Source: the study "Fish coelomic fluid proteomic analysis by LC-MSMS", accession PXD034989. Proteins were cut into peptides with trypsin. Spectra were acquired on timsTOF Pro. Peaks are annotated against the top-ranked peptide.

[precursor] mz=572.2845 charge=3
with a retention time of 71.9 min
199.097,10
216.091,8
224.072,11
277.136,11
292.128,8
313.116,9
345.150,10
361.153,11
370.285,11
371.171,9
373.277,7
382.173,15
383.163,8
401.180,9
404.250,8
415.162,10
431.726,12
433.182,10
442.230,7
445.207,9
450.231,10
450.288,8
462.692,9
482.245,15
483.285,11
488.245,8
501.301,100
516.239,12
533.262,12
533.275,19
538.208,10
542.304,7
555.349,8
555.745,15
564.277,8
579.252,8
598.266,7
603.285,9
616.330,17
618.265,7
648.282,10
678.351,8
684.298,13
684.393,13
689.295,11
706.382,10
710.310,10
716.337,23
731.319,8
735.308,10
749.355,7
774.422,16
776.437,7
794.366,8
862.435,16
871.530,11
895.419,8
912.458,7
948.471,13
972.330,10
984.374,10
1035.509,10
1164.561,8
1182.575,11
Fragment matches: y4 404.25, y5 +P 501.30, y7 +C[Carbamidomethyl]I 774.42, y9 +SS 948.47, y10 +S 1035.51, y11 +F 1182.58, b5 533.28, y5-H2O 483.29, y11-H2O 1164.56, b5-NH3 516.24, b7-H2O 749.36, internal SC[Carbamidomethyl]I 361.15, internal C[Carbamidomethyl]IP 371.17, internal FFS 382.17
Best hit: AVSQFFSSSC[Carbamidomethyl]IPGISK [90%]
Calculated mass: 1713.8396 Da; Error: -4.6 ppm; Cleavages seen: 6 of 15; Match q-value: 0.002; Measured neutral mass: 1713.832 Da; Residues the ladder does not order: A1-F5, C10-I11, G13-K16